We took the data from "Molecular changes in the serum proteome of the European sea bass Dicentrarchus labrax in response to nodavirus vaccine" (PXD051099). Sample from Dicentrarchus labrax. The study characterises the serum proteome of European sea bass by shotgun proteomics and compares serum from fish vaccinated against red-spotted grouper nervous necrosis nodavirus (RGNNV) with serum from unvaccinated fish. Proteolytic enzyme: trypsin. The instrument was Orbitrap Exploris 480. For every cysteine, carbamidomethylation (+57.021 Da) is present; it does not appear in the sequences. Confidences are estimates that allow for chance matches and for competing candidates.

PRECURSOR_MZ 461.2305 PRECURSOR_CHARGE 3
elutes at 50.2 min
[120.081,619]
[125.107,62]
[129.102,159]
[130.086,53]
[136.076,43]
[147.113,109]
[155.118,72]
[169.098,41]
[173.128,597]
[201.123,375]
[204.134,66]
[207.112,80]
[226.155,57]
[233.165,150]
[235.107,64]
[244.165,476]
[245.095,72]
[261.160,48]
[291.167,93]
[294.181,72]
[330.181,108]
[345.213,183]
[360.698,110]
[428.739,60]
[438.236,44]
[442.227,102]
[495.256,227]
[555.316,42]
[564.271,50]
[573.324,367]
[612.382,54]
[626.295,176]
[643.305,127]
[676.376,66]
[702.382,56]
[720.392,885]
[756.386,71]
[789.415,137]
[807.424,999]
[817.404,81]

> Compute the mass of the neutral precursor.
In daltons, 1380.670, from (m/z − 1.00728) × 3.

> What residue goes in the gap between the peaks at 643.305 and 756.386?
It works out to 113.081, which fits leucine or isoleucine (L/I) (residue mass 113.084).

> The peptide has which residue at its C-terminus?
Lysine, symbol K.

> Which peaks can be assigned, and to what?
147.113 (y1); 204.134 (y2); 291.167 (y3); 438.236 (y4); 495.256 (y5); 626.295 (y6); 442.227 (y13^3); 643.305 (b7); 756.386 (b8); 129.102 (y1-H2O); 130.086 (y1-NH3); 120.081 (imm(F))

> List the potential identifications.
- GDKGDLGLMGFSGK (prob. 0.99)